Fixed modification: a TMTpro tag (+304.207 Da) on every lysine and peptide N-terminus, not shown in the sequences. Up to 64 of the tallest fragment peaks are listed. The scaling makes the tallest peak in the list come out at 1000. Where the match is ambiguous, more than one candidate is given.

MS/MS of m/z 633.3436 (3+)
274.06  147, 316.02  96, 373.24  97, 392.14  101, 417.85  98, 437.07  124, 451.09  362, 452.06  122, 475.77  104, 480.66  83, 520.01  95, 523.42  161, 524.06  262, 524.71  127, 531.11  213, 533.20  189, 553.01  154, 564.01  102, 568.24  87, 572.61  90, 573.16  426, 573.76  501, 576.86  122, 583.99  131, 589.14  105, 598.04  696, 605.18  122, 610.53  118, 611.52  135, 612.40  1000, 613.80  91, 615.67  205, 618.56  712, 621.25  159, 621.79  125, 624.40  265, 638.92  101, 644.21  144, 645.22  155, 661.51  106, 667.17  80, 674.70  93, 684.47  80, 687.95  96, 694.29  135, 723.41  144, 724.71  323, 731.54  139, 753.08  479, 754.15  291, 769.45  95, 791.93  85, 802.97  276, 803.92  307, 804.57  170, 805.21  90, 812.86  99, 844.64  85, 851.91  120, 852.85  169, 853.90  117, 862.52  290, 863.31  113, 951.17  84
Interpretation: LLITGDEVNDSYVR
ID confidence: secure
Alternative assignments: -
Formula: C77[13C]7H137N19[15N]2O28 | Error: -1.5 ppm | Matched intensity: 25% | Observed mass: 1897.009 Da | Order not shown by the fragments: L1-L2, T4-V8, N9-D10
Peak annotations:
274.06: y2
437.07: y3
524.06: y4
753.08: y6
684.47: y12^2
531.11: b2
644.21: b3
573.76: b8^2
687.95: b10^2
812.86: b12^2
862.52: b13^2
803.92: b12-H2O^2
754.15: y6+i

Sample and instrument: The sample material stems from Bacillus phage SPO1. Experimental condition: material: phage-infected cell lysate; extract: soluble protein after heat treatment (PISA); multiplexed conditions: buffer control, 3′3′-cGAMP 200 µM, 3′3′-cGG 200 µM; heat gradient 48–58 °C. The digestion used trypsin. Instrument: Orbitrap Eclipse; fragmentation: CID. Expect fragment mass errors of up to 0.5 m/z.